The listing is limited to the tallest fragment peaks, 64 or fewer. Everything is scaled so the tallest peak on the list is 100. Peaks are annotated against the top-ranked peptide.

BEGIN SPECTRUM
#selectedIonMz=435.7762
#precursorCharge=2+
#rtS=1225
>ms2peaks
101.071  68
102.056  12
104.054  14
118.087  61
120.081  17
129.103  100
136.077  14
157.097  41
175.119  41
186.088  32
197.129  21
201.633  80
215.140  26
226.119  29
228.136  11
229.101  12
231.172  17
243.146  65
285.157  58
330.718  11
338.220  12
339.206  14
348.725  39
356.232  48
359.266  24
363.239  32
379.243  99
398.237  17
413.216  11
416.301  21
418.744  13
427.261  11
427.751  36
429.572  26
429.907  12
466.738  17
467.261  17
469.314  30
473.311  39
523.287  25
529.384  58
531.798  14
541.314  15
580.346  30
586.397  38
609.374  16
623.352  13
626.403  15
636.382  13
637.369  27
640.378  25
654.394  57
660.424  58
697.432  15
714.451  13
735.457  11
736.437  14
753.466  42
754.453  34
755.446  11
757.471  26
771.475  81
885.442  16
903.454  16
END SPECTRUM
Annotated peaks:
* 118.087 = y1
* 231.172 = y2
* 359.266 = y3
* 473.311 = y4
* 586.397 = y5
* 714.451 = y6
* 771.475 = y7
* 157.097 = b2
* 285.157 = b3
* 398.237 = b4
* 640.378 = b6
* 753.466 = b7
* 697.432 = y6-NH3
* 754.453 = y7-NH3
* 623.352 = b6-NH3
* 735.457 = b7-H2O
* 736.437 = b7-NH3
* 129.103 = a2
* 427.261 = parent-NH3(2+)
* 356.232 = internal-INK
* 413.216 = internal-GQIN
* 469.314 = internal-INKL
* 101.071 = Imm-Q
Best match: VGQINKLV
Estimated confidence: 0.99
Modifications: none | Monoisotopic mass: 869.5335 Da | Cleavages seen: 7 of 7 | Source protein: CO-methylating acetyl-CoA synthase corrinoid iron-sulfur protein large subunit (SAMN02745219_00979, A0A1M6DNA6) | Peptide ends: one end was not made by the enzyme | Residues whose order the peaks leave open: none

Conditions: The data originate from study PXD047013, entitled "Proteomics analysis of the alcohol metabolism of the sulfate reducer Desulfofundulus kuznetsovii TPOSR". The sample was taken from Desulfofundulus sp. TPOSR. The sample: strain: TPOSR (DSM 110707); genome: GCF_011393055.1; material: cells; treatment: lactate (20 mM) as electron donor; time: mid-exponential phase. Enzymatic digestion was performed using trypsin. Instrument used: Orbitrap Exploris 480. Fragmentation used: HCD.